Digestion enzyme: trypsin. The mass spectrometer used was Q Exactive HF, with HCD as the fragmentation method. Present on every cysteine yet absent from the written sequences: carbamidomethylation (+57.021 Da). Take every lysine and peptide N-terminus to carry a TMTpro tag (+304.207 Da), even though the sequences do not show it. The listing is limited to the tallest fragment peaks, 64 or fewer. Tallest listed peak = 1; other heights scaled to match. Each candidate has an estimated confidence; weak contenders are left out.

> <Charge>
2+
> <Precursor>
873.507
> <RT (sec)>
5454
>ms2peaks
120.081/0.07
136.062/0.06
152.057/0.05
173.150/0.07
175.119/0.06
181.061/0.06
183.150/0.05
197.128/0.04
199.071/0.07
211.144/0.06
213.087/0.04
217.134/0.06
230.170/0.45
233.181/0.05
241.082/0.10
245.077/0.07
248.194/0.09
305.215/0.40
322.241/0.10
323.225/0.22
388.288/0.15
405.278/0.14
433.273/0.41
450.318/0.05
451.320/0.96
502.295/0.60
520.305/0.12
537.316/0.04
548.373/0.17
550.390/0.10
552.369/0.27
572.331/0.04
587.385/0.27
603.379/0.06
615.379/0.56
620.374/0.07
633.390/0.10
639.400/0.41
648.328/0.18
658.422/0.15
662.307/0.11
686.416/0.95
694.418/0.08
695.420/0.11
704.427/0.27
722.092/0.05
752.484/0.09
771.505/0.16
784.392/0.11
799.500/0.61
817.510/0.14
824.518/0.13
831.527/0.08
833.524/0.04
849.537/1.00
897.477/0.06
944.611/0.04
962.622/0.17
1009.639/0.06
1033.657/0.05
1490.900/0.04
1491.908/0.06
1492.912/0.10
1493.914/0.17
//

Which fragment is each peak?
LP-CO internal at 183.150; LP internal at 211.144; whole tag at 305.215; a1 at 405.278; b1 at 433.273; y1 at 451.320; b2-H3PO4 at 502.295; y2 at 552.369; b3-H3PO4 at 615.379; y3 at 639.400; b4-H3PO4 at 686.416; y4 at 752.484; b4 at 784.392; b5-H3PO4 at 799.500; prec-H3PO4²⁺ at 824.518; y5-H2O at 831.527; y5 at 849.537; b5 at 897.477; y6-H2O at 944.611; y6 at 962.622; b7-H3PO4 at 1009.639; y7 at 1033.657

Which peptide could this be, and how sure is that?
1. QS[Phospho]LALPLSTK	very high, 99%

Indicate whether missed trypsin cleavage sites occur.
No, none.

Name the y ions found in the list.
y1, y2, y3, y4, y5, y6 and y7.

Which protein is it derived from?
E3 ubiquitin-protein ligase UHRF1 (Uhrf1, Q8VDF2), residues 75 to 84.